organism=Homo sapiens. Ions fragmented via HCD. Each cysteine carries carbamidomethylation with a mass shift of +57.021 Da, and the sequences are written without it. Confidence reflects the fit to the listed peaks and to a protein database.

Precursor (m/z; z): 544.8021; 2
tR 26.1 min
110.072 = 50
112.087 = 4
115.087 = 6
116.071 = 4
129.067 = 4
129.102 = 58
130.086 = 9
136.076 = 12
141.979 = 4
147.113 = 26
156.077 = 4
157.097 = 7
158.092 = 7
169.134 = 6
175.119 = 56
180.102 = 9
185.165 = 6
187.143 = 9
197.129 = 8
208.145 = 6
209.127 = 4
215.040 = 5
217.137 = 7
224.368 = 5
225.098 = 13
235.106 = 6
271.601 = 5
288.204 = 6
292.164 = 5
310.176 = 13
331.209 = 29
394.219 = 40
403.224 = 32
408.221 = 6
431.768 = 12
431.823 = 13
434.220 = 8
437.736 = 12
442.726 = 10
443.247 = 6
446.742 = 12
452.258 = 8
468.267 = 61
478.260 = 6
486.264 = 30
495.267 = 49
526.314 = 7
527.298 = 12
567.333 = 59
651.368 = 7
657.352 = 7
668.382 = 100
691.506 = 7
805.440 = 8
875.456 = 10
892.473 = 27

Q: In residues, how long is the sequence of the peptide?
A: 10 residues.

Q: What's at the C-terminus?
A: Arginine, written R.

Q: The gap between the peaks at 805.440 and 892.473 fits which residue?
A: Between the peaks lies a gap of 87.033, matching serine (S), for which the residue mass is 87.032.

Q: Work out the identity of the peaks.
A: y1 +R at 175.119, y3 +GV at 331.209, y4 +H at 468.267, y5 +V at 567.333, y6 +T at 668.382, y7 +H at 805.440, y7(2+) at 403.224, y8 +S at 892.473, y8(2+) at 446.742, y9(2+) +P at 495.267, b2 +VP at 197.129, y1-NH3 at 158.092, y7-H2O(2+) at 394.219, y8-NH3 at 875.456, y8-H2O(2+) at 437.736, y9-H2O(2+) at 486.264, a2 at 169.134, int GV-CO at 129.102, int GV at 157.097, int SH at 225.098, immonium H at 110.072, immonium R-NH3 at 112.087

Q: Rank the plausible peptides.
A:
#1 VPSHTVHGVR: 0.99

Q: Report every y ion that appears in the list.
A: y1, y3, y4, y5, y6, y7, y8 and y9.